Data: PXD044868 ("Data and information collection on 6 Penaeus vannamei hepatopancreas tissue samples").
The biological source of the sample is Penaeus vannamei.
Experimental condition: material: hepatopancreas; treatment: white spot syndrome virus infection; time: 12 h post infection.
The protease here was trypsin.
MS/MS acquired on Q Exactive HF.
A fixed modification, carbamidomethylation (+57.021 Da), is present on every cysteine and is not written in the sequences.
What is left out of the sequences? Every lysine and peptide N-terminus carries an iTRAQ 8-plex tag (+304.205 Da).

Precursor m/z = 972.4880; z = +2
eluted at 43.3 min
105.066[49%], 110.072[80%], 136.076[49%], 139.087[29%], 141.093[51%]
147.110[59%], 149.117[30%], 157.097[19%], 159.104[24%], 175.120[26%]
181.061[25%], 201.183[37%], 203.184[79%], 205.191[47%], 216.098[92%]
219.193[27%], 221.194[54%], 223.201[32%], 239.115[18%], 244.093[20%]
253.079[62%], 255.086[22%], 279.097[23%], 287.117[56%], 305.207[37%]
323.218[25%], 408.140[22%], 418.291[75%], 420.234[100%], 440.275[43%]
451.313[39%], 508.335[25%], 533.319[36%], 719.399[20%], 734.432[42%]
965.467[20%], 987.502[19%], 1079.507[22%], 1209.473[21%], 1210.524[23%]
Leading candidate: DLWMDNMPEGK
How sure: high, 99%
Modified residues: only the fixed ones; Monoisotopic mass: 1942.9742 Da; Backbone bonds with an ion: 8 of 10; Source protein: alpha-glucosidase (C7M84_005000, A0A423TJ01); Neutral mass: 1942.961 Da; Peptide ends: one end was not made by the enzyme
Labelled peaks:
* 420.234 = b1
* 451.313 = y1
* 508.335 = y2
* 533.319 = b2
* 719.399 = b3
* 734.432 = y4
* 965.467 = b5
* 1079.507 = b6